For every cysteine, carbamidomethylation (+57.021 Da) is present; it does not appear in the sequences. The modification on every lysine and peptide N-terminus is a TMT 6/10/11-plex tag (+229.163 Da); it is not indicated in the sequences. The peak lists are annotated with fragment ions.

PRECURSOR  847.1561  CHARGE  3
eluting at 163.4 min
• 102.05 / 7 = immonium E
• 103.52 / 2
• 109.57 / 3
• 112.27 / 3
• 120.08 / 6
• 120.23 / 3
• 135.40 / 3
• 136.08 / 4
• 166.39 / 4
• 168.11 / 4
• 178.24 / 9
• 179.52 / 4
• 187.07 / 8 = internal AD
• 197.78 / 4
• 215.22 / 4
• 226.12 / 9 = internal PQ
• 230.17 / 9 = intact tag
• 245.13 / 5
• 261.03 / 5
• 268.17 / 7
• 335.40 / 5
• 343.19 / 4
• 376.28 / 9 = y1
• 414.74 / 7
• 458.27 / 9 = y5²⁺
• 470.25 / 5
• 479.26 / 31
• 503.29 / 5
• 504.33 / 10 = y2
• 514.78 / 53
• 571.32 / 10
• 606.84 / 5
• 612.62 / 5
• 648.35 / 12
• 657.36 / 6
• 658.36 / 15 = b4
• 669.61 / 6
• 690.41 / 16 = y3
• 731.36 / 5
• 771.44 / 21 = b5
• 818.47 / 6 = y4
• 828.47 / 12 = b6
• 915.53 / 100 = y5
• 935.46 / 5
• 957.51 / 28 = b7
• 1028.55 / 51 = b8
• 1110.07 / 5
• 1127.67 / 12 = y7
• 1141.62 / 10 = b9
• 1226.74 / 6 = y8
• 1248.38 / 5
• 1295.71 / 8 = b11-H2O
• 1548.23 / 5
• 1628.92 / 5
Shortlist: {"EIADLGEALATVVIPQWQK": 0.99}
Chemical formula: C111[13C]8H193N25[15N]2O33; Mass error: +0.1 ppm; Explained intensity: 58%; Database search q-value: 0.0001; Protein: Alanine--tRNA ligase (AARS1, A0ABI7WAV0); Species: Felis catus; Observed mass: 2538.446 Da

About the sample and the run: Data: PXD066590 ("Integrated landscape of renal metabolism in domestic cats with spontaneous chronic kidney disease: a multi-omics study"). Biological source: Felis catus. Digestion of the proteins employed trypsin. For these measurements the instrument was Orbitrap Fusion Lumos.